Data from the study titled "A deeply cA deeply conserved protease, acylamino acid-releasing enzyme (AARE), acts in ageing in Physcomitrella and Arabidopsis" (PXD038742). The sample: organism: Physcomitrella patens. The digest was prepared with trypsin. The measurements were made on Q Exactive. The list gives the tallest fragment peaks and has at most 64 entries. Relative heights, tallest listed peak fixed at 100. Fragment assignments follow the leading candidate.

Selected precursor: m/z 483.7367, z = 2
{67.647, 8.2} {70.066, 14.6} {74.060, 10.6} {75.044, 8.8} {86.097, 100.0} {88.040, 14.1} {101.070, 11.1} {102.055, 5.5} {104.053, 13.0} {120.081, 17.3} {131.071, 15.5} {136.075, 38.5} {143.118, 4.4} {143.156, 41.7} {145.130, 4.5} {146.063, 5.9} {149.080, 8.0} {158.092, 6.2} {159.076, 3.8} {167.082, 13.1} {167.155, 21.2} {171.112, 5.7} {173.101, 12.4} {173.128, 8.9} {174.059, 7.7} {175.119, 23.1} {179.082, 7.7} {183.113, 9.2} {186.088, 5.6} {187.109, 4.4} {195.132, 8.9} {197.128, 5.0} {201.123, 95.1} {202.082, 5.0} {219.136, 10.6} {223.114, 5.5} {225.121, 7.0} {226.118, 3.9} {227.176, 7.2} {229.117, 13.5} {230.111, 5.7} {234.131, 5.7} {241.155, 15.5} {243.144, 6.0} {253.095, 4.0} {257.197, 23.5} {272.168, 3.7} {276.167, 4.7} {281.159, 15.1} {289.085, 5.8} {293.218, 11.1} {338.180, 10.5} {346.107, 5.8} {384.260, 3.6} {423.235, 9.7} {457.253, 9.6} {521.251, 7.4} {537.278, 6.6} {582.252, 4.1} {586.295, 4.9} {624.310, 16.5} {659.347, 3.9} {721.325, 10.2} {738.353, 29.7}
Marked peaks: [(175.119, "y1"), (276.167, "y2"), (423.235, "y3"), (537.278, "y4"), (624.310, "y5"), (738.353, "y6"), (229.117, "b2"), (158.092, "y1-NH3"), (721.325, "y6-NH3"), (88.040, "a1"), (201.123, "a2"), (202.082, "int NS"), (74.060, "T immonium"), (86.097, "L/I immonium"), (120.081, "F immonium")]
Match: DLNSNFTR
Certainty: confident, 99%
Molecular formula: C40H63N13O15; Error: +2.3 ppm; Share of listed intensity explained: 43%; Cleavages seen: 6 of 7; Protein: Uncharacterized protein (LOC112281374, A0A2K1KQM2); Position in protein: 634-641; Precursor neutral mass: 965.459 Da; Residues whose order the peaks leave open: D1-L2